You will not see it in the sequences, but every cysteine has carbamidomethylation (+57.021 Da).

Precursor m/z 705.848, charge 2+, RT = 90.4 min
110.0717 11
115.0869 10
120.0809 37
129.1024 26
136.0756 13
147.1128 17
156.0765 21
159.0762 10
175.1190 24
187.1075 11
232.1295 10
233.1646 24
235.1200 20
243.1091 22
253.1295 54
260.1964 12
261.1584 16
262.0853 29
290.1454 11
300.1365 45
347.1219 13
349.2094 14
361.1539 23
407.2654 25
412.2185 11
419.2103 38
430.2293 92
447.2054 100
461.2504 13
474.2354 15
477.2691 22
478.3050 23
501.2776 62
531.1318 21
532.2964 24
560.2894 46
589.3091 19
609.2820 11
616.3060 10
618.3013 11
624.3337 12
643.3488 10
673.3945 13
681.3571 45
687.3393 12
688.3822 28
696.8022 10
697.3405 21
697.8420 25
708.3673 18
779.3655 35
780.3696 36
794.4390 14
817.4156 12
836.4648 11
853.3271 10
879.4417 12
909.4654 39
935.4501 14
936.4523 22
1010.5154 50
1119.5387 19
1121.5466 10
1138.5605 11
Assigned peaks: 120.0809 (imm. F), 129.1024 (y1-H2O), 147.1128 (y1), 159.0762 (b2), 349.2094 (y3), 477.2691 (y5), 618.3013 (y12-NH3++), 624.3337 (y6), 681.3571 (y7), 697.3405 (parent-NH3++), 697.8420 (parent-NH3++ M+1), 794.4390 (y8), 909.4654 (y9), 1010.5154 (y10), 1121.5466 (y11-NH3)
First choice: ASNQTS[+27.9949]LGFGATTK
How sure: 90%
PTMs: formylation on S6 | Elemental formula: C59H95N17O23 | Calculated monoisotopic mass: 1409.6787 Da | Share of listed intensity explained: 23% | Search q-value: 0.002 | Stretches of unproven order: A1-S2, N3-Q4, G10-A11

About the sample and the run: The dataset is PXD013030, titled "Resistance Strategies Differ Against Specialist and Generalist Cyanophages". Recorded for this sample: organism: Synechococcus; treatment: cyanophage infection. Protease: trypsin. Instrument: Q Exactive; fragmentation: HCD.